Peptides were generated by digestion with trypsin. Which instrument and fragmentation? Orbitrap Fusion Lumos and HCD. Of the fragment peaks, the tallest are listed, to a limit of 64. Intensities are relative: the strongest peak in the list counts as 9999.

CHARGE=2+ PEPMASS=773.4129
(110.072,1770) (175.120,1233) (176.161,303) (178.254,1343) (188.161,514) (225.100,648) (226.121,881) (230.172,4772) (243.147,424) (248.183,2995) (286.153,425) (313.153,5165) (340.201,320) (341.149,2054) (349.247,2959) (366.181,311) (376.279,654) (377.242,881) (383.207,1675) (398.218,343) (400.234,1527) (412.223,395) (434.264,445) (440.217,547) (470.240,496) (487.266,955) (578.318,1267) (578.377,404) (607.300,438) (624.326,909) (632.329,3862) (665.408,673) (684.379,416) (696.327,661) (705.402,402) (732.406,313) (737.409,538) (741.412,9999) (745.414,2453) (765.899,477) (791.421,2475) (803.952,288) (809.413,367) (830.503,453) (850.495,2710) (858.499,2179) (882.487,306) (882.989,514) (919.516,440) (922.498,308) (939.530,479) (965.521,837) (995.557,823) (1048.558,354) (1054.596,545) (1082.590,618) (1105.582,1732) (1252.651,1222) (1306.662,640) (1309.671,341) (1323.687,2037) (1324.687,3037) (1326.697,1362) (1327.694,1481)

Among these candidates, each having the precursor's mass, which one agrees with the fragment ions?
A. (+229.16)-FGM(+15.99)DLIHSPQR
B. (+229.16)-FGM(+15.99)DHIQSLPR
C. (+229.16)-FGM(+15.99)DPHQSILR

A. Matched b and y ions: 12 for A, 6 for B and 6 for C.

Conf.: 0.99
Peak annotations:
110.072 → immonium H
175.120 → y1
230.172 → tag ion
286.153 → y2-NH3
313.153 → internal SPQ
349.247 → a1
377.242 → b1
383.207 → y3-NH3
400.234 → y3
434.264 → b2
470.240 → y4-NH3
487.266 → y4
607.300 → y5-NH3
624.326 → y5
632.329 → b4-CH4SO
696.327 → b4
737.409 → y6
741.412 → precursor-CH4SO 2+
745.414 → b5-CH4SO
809.413 → b5
850.495 → y7
858.499 → b6-CH4SO
922.498 → b6
965.521 → y8
995.557 → b7-CH4SO
1048.558 → y9-CH4SO
1082.590 → b8-CH4SO
1105.582 → y10-CH4SO